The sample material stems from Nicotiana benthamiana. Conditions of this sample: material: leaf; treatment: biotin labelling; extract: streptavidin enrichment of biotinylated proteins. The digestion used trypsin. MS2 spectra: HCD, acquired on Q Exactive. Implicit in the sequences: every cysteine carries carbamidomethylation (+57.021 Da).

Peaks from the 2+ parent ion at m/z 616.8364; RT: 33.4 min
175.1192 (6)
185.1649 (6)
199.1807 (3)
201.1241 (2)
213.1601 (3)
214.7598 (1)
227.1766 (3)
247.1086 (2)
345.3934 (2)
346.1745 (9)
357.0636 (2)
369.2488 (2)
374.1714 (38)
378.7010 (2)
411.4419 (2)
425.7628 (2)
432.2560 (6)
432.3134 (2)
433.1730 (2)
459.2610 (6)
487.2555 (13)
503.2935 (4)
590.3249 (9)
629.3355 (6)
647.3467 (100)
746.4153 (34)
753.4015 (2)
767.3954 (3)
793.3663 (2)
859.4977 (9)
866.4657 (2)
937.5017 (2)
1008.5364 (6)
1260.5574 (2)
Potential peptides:
1. (-17.03)-QYVLVGSAGTVR [very high]
Share of listed intensity explained: 87% | Bond coverage: 7 of 11 | Protein: Translocase of chloroplast 159, chloroplastic-like (LOC107803552, A0A1S4B1W5)
Annotation: 175.12 y1; 185.16 VL-CO internal; 201.12 TV internal; 213.16 VL internal; 247.11 a2; 346.17 a3; 369.25 VLVG internal; 374.17 b3; 432.26 y4; 459.26 a4; 487.26 b4; 503.29 y5; 590.32 y6; 629.34 y7-H2O; 647.35 y7; 746.42 y8; 859.50 y9